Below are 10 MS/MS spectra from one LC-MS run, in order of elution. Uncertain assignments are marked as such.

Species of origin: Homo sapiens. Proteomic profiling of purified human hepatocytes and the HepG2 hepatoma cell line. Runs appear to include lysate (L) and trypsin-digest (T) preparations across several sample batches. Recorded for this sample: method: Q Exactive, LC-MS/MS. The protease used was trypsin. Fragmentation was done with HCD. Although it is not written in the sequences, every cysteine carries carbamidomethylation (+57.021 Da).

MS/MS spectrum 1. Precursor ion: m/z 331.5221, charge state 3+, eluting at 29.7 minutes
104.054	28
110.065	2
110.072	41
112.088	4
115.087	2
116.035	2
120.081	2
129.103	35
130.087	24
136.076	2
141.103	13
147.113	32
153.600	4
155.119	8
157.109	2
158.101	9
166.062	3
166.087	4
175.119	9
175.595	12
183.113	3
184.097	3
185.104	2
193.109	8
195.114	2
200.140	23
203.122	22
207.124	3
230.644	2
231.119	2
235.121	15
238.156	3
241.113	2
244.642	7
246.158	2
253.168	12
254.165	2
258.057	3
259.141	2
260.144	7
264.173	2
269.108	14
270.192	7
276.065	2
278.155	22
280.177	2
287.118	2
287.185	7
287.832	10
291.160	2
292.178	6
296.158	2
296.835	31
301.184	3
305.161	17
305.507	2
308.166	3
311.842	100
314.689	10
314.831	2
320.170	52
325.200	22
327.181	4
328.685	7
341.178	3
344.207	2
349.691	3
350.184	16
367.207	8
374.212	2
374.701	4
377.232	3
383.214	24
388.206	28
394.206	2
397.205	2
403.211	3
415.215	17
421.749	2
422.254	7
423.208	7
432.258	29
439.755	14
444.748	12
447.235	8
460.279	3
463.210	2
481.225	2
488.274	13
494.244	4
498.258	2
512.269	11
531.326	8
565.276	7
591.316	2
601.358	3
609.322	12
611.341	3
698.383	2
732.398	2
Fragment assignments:
y1+	147.11
y2+	278.16
y3+	415.22
y4+	512.27
y5+	609.32
y5++	305.16
y6++	383.21
y7++	439.76
y1-H2O+	129.10
y1-NH3+	130.09
y2-H2O+	260.14
y3-H2O+	397.21
y6-NH3++	374.70
b3-NH3+	367.21
b6-NH3+	698.38
b6-NH3++	349.69
a2+	200.14
int RPPH	488.27
imm(M)	104.05
imm(H)	110.07
imm(R-NH3)	112.09
Shortlist: {"NIRPPHMK": "high"}
Elemental formula: C43H73N15O10S; Theoretical neutral mass: 991.5386 Da; Matched intensity: 36%; Residues the ladder does not order: none

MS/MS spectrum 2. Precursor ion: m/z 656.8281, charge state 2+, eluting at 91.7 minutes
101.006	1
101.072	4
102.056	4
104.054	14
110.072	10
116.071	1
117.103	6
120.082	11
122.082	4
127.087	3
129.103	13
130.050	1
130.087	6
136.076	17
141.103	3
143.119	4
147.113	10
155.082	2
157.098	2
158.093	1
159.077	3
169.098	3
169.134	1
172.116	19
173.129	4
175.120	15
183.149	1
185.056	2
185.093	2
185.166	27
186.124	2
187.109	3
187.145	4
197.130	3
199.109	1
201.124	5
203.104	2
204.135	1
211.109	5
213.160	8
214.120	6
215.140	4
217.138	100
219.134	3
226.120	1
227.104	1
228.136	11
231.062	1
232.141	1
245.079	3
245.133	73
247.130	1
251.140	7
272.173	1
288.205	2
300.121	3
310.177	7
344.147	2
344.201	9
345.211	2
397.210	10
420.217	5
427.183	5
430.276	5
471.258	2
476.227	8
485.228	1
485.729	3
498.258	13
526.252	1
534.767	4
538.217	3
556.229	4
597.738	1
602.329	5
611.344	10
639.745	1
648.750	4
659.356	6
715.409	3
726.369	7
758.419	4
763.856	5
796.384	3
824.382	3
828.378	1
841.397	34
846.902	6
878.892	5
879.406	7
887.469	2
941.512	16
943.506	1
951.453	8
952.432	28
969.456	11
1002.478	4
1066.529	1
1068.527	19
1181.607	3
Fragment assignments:
y1+	147.11
y2+	310.18
y3+	397.21
y4+	498.26
y5+	611.34
y6+	726.37
y7+	841.40
y8+	969.46
y8++	485.23
y9+	1068.53
y9++	534.77
y10+	1181.61
b2+	245.13
b3+	344.20
y1-H2O+	129.10
y1-NH3+	130.09
y8-H2O+	951.45
y8-NH3+	952.43
y8-H2O++	476.23
y9-NH3++	526.25
a2+	217.14
int LV-CO	185.17
int IT-CO	187.15
int IT-H2O	197.13
int LV	213.16
int IT	215.14
int VQ	228.14
int N(+0.98)D	231.06
int N(+0.98)DI	344.15
imm(Q)	101.07
imm(M)	104.05
imm(Y)	136.08
Shortlist: {"MLVQN(+0.98)DITSYK": "high"}
Elemental formula: C57H93N13O20S; Theoretical neutral mass: 1311.6381 Da; Matched intensity: 64%; Residues the ladder does not order: none

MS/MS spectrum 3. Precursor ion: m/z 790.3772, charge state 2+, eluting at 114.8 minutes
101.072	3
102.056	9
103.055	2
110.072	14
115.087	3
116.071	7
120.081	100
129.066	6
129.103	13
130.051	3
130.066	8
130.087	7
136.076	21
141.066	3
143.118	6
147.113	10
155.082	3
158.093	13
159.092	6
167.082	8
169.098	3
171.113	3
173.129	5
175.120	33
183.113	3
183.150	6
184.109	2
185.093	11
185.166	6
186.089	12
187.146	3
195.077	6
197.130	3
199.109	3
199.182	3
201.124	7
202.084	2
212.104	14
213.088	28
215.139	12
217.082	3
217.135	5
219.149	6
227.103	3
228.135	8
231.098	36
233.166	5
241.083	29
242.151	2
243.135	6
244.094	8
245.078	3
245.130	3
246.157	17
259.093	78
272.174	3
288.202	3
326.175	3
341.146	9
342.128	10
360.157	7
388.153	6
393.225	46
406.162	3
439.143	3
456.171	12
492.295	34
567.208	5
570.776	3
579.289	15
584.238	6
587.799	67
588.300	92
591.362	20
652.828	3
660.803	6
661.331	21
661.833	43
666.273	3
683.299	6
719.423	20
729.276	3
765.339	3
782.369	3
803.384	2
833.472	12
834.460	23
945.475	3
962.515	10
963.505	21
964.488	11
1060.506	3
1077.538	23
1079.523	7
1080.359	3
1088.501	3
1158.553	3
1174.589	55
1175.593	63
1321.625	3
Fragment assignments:
y1+	175.12
y2+	246.16
y3+	393.23
y4+	492.30
y5+	591.36
y6+	719.42
y7+	833.47
y8+	962.52
y9+	1077.54
y10+	1174.59
y10++	587.80
y11++	661.33
b2+	259.09
b3+	406.16
y1-NH3+	158.09
y8-NH3+	945.48
y9-NH3+	1060.51
y10-NH3++	579.29
b2-H2O+	241.08
b3-H2O+	388.15
b6-H2O+	729.28
a1+	102.06
a2+	231.10
int PN(+0.98)-CO	185.09
int PN(+0.98)	213.09
int N(+0.98)E-CO	217.08
int FP-CO	217.14
int QV	228.14
int EN	244.09
int N(+0.98)E	245.08
int FP	245.13
int FPN(+0.98)	360.16
int PN(+0.98)EN	456.17
int PN(+0.98)ENQV	683.30
imm(Q)	101.07
imm(F)	120.08
y10++ isotope	588.30
y10+ isotope	1175.59
Shortlist: {"EEFPN(+0.98)ENQVVFAR": "low", "EEFPNEN(+0.98)QVVFAR": "low"}
The doubt is over which residue is modified.

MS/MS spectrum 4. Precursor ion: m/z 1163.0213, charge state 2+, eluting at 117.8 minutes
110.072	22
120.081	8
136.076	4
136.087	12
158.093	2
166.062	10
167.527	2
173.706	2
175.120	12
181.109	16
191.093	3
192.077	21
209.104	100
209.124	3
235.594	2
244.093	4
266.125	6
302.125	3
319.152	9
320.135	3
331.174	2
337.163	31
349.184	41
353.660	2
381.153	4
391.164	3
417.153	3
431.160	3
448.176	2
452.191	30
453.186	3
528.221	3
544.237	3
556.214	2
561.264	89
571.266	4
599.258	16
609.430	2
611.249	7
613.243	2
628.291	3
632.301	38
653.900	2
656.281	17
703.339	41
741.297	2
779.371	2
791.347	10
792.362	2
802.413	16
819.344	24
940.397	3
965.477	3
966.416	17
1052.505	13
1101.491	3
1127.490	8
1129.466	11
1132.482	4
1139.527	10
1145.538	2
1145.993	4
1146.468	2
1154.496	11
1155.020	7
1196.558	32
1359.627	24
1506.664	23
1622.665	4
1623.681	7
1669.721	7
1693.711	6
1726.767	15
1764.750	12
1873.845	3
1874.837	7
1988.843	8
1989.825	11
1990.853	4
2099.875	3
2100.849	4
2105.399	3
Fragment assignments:
y1+	175.12
y3+	349.18
y5+	561.26
y6+	632.30
y7+	703.34
y8+	802.41
y9+	965.48
y10+	1052.51
y11+	1139.53
y12+	1196.56
y13+	1359.63
y16+	1726.77
y17+	1873.85
y18+	1988.84
y20++	1127.49
b2+	209.10
b3+	337.16
b4+	452.19
b5+	599.26
b6+	656.28
b7+	819.34
b8+	966.42
b9+	1129.47
b15+	1693.71
b16+	1764.75
y1-NH3+	158.09
y3-H2O+	331.17
y5-NH3+	544.24
y19-NH3+	2099.88
b2-H2O+	191.09
b3-H2O+	319.15
b3-NH3+	320.14
a2+	181.11
a5+	571.27
a7+	791.35
precursor-NH3++	1154.50
int QD	244.09
int HQ	266.13
int HQD	381.15
int QDF	391.16
int HQDF	528.22
imm(H)	110.07
imm(F)	120.08
imm(Y)	136.08
Shortlist: {"AHQDFGYFYGSSYVAAPDSSR": "high"}
Elemental formula: C105H141N27O34; Theoretical neutral mass: 2324.0134 Da; Matched intensity: 80%; Residues the ladder does not order: P17-D18

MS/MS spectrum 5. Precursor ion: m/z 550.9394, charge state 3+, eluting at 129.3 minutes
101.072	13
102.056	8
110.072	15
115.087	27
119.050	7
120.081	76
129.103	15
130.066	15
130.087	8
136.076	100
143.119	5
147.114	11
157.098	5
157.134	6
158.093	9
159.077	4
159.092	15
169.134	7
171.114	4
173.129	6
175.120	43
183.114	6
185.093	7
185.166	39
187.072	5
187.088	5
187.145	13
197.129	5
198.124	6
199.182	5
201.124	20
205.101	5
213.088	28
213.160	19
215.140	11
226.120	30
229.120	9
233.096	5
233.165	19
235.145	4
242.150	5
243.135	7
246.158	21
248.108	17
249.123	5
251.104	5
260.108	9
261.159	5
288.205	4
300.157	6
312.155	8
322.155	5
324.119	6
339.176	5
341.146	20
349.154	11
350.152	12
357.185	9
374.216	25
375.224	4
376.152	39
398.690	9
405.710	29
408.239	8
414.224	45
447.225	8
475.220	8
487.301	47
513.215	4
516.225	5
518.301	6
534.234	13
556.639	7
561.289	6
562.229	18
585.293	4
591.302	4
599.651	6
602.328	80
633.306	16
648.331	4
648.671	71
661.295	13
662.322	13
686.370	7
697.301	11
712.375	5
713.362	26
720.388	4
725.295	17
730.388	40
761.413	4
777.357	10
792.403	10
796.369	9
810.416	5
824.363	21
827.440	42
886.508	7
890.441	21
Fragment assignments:
y1+	175.12
y2+	246.16
y3+	374.22
y4+	487.30
y5+	602.33
y6+	730.39
y7+	827.44
y7++	414.22
b2+	197.13
b3+	312.16
b4+	475.22
b5+	661.30
b6+	824.36
y1-NH3+	158.09
y3-NH3+	357.19
y6-H2O+	712.38
y6-NH3+	713.36
y7-NH3+	810.42
y7-NH3++	405.71
a2+	169.13
a4+	447.23
a5+	633.31
a6+	796.37
int PQD	341.15
int PDY	376.15
int YWY	513.22
int PDYW	562.23
int PDYWY	725.30
imm(Q)	101.07
imm(Y)	136.08
imm(W)	159.09
Shortlist: {"VPDYWYPQDLQAR": "high"}
Elemental formula: C77H107N19O22; Theoretical neutral mass: 1649.7838 Da; Matched intensity: 49%; Residues the ladder does not order: V1-P2

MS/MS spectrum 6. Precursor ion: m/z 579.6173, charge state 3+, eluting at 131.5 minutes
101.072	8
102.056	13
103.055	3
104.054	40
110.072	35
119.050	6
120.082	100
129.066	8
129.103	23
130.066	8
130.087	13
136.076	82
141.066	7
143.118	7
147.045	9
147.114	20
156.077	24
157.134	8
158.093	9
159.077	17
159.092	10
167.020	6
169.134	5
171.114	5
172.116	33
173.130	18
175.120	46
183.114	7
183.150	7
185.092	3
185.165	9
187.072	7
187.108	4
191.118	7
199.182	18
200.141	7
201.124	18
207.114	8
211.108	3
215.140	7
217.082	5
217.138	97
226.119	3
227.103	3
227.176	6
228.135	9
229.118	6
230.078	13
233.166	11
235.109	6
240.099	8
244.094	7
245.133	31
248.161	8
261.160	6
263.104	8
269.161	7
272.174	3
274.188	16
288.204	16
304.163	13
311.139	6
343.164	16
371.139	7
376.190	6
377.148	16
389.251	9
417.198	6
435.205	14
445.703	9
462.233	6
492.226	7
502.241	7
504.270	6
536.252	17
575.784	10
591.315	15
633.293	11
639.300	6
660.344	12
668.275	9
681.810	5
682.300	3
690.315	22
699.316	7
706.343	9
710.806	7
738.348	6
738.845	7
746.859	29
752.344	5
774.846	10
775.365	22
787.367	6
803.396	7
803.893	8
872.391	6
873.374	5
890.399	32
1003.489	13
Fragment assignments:
y1+	147.11
y5+	660.34
y6+	775.37
y7+	890.40
y7++	445.70
y8+	1003.49
y8++	502.24
y9++	575.78
y10++	633.29
y11++	690.32
y12++	746.86
y13++	803.40
b2+	245.13
b12++	738.35
y1-H2O+	129.10
y1-NH3+	130.09
y7-H2O+	872.39
y7-NH3+	873.37
y11-NH3++	681.81
a2+	217.14
int LND	343.16
int DFL	376.19
int NDF	377.15
imm(Q)	101.07
imm(M)	104.05
imm(F)	120.08
b12++ isotope	738.85
y13++ isotope	803.89
Shortlist: {"MLLNDFLN(+0.98)DQNRDK": "high"}
Elemental formula: C73H117N21O26S; Theoretical neutral mass: 1735.8199 Da; Matched intensity: 43%; Residues the ladder does not order: Q10-R12

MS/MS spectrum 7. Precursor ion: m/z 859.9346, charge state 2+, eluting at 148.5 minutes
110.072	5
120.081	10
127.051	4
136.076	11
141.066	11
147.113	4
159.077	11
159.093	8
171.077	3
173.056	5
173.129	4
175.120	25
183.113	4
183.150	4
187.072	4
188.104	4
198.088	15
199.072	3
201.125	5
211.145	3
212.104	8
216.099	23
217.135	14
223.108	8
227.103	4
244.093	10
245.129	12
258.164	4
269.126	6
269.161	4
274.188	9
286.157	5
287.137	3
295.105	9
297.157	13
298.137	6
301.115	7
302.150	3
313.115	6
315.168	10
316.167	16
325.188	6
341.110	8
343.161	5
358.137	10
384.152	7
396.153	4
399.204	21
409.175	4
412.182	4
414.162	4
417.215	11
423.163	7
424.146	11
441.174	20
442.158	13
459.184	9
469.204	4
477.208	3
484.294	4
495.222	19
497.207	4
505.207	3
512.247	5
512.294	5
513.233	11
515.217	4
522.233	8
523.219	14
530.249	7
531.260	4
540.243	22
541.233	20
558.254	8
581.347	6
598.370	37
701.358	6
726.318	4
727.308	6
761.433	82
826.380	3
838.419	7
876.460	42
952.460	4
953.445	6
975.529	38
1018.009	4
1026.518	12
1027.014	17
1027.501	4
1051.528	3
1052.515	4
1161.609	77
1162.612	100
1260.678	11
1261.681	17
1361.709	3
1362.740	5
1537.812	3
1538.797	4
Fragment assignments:
y1+	175.12
y2+	274.19
y5+	598.37
y6+	761.43
y7+	876.46
y8+	975.53
y9+	1161.61
y10+	1260.68
b2+	173.06
b3+	244.09
b4+	358.14
b5+	459.18
b6+	558.25
y4-NH3+	484.29
y5-NH3+	581.35
b4-NH3+	341.11
b5-H2O+	441.17
b5-NH3+	442.16
b6-H2O+	540.24
b6-NH3+	541.23
b7-H2O+	726.32
b7-NH3+	727.31
b8-NH3+	826.38
a3+	216.10
int N(+0.98)A-CO	159.08
int TV-CO	173.13
int TV-H2O	183.11
int N(+0.98)A	187.07
int TV	201.13
int PN	212.10
int ANT-H2O	269.13
int VW	286.16
int ANT	287.14
int NTV-H2O	297.16
int N(+0.98)AN	301.12
int NTV	315.17
int PNI	325.19
imm(Y)	136.08
imm(W)	159.09
y9+ isotope	1162.61
y10+ isotope	1261.68
Shortlist: {"GN(+0.98)ANTVWVDYPNIVR": "high"}
Elemental formula: C77H115N21O24; Theoretical neutral mass: 1717.8424 Da; Matched intensity: 64%; Residues the ladder does not order: G1-N2, P11-I13

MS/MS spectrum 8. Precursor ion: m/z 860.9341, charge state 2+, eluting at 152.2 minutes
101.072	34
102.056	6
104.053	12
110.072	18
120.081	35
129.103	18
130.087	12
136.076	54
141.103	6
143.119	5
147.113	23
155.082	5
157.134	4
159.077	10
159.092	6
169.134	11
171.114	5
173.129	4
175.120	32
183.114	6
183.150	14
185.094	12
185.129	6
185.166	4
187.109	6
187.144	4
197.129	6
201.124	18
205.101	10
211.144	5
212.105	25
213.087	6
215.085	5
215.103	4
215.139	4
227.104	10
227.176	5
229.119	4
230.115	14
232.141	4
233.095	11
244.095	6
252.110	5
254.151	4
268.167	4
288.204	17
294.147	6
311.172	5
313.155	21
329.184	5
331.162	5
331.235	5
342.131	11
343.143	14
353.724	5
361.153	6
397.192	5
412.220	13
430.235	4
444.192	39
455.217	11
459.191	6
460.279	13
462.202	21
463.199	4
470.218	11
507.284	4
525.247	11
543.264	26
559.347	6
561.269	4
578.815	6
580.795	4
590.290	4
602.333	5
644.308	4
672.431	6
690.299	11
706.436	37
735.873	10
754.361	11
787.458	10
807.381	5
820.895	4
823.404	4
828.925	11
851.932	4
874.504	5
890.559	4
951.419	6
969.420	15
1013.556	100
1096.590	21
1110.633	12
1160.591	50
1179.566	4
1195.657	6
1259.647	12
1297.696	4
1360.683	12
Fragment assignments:
y1+	147.11
y3+	331.24
y4+	460.28
y5+	559.35
y6+	672.43
y7+	787.46
y9+	1013.56
y9++	507.28
y10+	1160.59
y10++	580.80
y11+	1259.65
b2+	233.10
b3+	361.15
b4+	462.20
b5+	561.27
y1-H2O+	129.10
y1-NH3+	130.09
y10-CH4SO+	1096.59
y11-CH4SO+	1195.66
y13-H2O++	735.87
b2-H2O+	215.09
b3-H2O+	343.14
b4-H2O+	444.19
b5-H2O+	543.26
b6-CH4SO+	644.31
b6-H2O+	690.30
a2+	205.10
precursor-H2O++	851.93
int QTV-H2O	311.17
int QTV	329.18
int TQT	331.16
int PED	342.13
int PEDL	455.22
imm(Q)	101.07
imm(E)	102.06
imm(M)	104.05
Shortlist: {"MTQTVM(+15.99)PEDLVEALK": "high"}
Elemental formula: C73H125N17O26S2; Theoretical neutral mass: 1719.8423 Da; Matched intensity: 47%; Residues the ladder does not order: M1-T2, P7-E8, A13-L14

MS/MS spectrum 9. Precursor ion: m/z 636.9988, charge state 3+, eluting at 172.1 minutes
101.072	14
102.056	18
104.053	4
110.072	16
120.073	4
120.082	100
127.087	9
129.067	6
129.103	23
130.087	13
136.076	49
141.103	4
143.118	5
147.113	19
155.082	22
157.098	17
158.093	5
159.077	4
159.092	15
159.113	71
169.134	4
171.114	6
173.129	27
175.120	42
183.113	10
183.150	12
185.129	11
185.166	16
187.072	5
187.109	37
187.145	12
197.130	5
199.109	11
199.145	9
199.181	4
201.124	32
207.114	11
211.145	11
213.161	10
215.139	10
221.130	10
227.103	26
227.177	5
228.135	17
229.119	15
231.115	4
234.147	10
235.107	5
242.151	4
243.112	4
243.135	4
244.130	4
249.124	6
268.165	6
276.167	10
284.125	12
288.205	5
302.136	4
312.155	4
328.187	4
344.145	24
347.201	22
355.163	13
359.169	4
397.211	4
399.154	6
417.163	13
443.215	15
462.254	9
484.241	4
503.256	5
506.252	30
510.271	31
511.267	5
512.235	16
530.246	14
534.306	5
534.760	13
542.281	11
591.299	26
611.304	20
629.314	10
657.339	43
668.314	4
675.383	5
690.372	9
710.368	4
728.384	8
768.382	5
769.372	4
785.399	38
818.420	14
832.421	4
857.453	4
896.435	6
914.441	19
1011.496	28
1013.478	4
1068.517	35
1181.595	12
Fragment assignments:
y1+	175.12
y2+	276.17
y3+	347.20
y4+	510.27
y5+	657.34
y6+	785.40
y7+	914.44
y8+	1011.50
y8++	506.25
y9+	1068.52
y9++	534.76
y10+	1181.60
y10++	591.30
y12++	690.37
b2+	187.11
b3+	302.14
b4+	417.16
b5+	530.25
b6+	629.31
b7+	728.38
y1-NH3+	158.09
y6-NH3+	768.38
y7-H2O+	896.44
b3-H2O+	284.13
b4-H2O+	399.15
b5-H2O+	512.24
b6-H2O+	611.30
b7-H2O+	710.37
a2+	159.11
int GP-CO	127.09
int LG-CO	143.12
int GP	155.08
int LG	171.11
int IV-CO	185.17
int PE-CO	199.11
int VV	199.15
int DI-CO	201.12
int YA-CO	207.11
int IV	213.16
int PE	227.10
int DI	229.12
int YA	235.11
int LGP	268.17
int DIV	328.19
int N(+0.98)DI	344.15
int PEQ	355.16
int LGPE	397.21
int VN(+0.98)DI	443.22
imm(Q)	101.07
imm(E)	102.06
imm(F)	120.08
imm(Y)	136.08
Shortlist: {"SVN(+0.98)DIVVLGPEQFYATR": "high"}
Elemental formula: C86H133N21O28; Theoretical neutral mass: 1907.9629 Da; Matched intensity: 72%; Residues the ladder does not order: S1-V2

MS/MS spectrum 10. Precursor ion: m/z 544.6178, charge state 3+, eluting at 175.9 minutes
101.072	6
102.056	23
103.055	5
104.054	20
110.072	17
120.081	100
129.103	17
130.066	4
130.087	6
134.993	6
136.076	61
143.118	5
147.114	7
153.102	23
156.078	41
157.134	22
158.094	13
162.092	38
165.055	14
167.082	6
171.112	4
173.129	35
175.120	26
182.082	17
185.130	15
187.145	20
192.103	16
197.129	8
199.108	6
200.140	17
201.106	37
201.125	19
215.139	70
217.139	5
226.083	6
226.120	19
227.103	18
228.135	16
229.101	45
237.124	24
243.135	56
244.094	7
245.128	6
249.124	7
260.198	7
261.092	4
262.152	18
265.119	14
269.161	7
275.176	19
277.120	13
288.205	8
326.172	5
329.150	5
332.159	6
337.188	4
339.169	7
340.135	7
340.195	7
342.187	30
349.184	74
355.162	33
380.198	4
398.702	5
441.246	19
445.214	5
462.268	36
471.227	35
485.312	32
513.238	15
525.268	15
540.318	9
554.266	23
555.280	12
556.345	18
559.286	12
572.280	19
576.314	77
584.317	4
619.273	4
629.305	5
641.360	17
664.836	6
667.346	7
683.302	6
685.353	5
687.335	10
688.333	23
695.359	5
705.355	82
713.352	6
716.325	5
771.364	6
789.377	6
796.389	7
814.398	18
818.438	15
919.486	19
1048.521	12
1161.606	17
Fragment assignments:
y1+	175.12
y2+	262.15
y3+	349.18
y4+	462.27
y5+	576.31
y6+	705.36
y7+	818.44
y8+	919.49
y9+	1048.52
y10+	1161.61
y12++	695.36
b2+	243.14
b4+	471.23
b5+	584.32
b6+	713.35
b7+	814.40
y1-NH3+	158.09
y2-NH3+	245.13
y3-NH3+	332.16
y5-NH3+	559.29
y6-H2O+	687.34
y6-NH3+	688.33
b7-H2O+	796.39
a2+	215.14
int PML	342.19
int PMLET	572.28
imm(E)	102.06
imm(M)	104.05
Shortlist: {"IEPMLETLENLSSR": "high"}
Elemental formula: C69H118N18O25S; Theoretical neutral mass: 1630.8236 Da; Matched intensity: 41%; Residues the ladder does not order: I1-E2, P3-M4